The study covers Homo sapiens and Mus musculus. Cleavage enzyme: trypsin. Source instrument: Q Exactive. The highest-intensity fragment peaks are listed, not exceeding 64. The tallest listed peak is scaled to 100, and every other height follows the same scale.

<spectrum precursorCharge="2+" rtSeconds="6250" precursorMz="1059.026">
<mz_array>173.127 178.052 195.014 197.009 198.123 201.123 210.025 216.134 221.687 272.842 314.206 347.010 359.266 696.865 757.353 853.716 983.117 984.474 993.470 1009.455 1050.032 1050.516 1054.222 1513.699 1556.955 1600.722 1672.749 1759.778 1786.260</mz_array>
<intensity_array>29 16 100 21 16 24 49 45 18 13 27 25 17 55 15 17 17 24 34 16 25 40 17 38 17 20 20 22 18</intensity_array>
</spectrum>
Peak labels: 359.266 y3 +KVL | 201.123 b2 +SL | 314.206 b3 +L | 1009.455 b9 | 1513.699 b13 | 757.353 b13 2+ | 1600.722 b14 +S | 993.470 b18 2+ | 984.474 b18-H2O 2+ | 173.127 a2 | 1050.032 precursor-H2O 2+ | 1050.516 precursor-NH3 2+
Suggested sequence: SLLEGQEDHYNNLSASKVL (prob. 0.90)
Molecular formula: C91H145N25O33 | Backbone bonds with an ion: 7 of 18 | Protein: Keratin, type I cytoskeletal 19 (KRT19, P08727) | Species: Homo sapiens | Observed mass: 2116.037 Da | Residues the ladder does not order: S1-L2, E4-H9, Y10-L13, A15-S16, K17-V18